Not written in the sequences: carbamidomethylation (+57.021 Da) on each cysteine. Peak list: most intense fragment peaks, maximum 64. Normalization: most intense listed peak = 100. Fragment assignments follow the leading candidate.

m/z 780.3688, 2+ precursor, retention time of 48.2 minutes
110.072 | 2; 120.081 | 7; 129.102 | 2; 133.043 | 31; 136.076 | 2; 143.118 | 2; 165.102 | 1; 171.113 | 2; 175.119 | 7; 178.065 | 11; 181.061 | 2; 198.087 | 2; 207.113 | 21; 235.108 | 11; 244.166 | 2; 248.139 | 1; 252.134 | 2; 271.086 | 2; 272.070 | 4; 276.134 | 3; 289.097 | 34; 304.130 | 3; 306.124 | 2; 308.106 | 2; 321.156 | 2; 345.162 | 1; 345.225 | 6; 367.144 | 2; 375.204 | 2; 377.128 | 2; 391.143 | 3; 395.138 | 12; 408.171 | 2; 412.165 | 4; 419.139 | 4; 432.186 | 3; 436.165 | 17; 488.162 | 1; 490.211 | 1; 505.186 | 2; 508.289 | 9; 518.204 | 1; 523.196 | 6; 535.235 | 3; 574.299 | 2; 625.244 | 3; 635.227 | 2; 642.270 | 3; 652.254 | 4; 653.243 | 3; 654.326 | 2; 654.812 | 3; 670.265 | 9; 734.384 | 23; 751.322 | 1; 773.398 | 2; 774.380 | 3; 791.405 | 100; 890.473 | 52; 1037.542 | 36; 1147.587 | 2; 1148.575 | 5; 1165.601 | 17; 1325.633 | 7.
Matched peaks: y(1) +R 175.119; y(3) +GL 345.225; y(4) +Y 508.289; y(6) +PE 734.384; y(7) +G 791.405; y(8) +V 890.473; y(9) +F 1037.542; y(10) +Q 1165.601; y(11) +C 1325.633; b(2) +SF 235.108; b(3) +C 395.138; b(4) +Q 523.196; b(5) +F 670.265; y(7)-H2O 773.398; y(7)-NH3 774.380; y(10)-H2O 1147.587; y(10)-NH3 1148.575; y(10)-H2O++ 574.299; y(11)-NH3++ 654.812; b(3)-H2O 377.128; b(4)-H2O 505.186; b(5)-H2O 652.254; b(5)-NH3 653.243; b(6)-H2O 751.322; a(2) 207.113; a(3) 367.144; a(5) 642.270; int(GL-CO) 143.118; int(GL) 171.113; int(QF-CO) 248.139; int(QF) 276.134; int(CQ) 289.097; int(FC) 308.106; int(QFV) 375.204; int(FCQ) 436.165; int(CQFV) 535.235; immonium F 120.081; immonium C(cam) 133.043; immonium Y 136.076
Best candidate: SFCQFVGPEYGLR [99%]
Mods: only the fixed ones
Formula: C71H102N18O20S
Theoretical neutral mass: 1558.7238 Da
Precursor mass error: -0.5 ppm
Share of listed intensity explained: 88%
Bond coverage: 9 of 12
From protein: Structural protein (GPY51_05720, A0A6L9JGY7)
Protein positions: 32-44
Stretches of unproven order: S1-F2, P8-E9, G11-L12

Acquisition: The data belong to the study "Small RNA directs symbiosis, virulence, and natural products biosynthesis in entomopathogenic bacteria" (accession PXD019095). The biological material was derived from Photorhabdus laumondii. Digestion was done with trypsin. What were the spectra measured on? Q Exactive.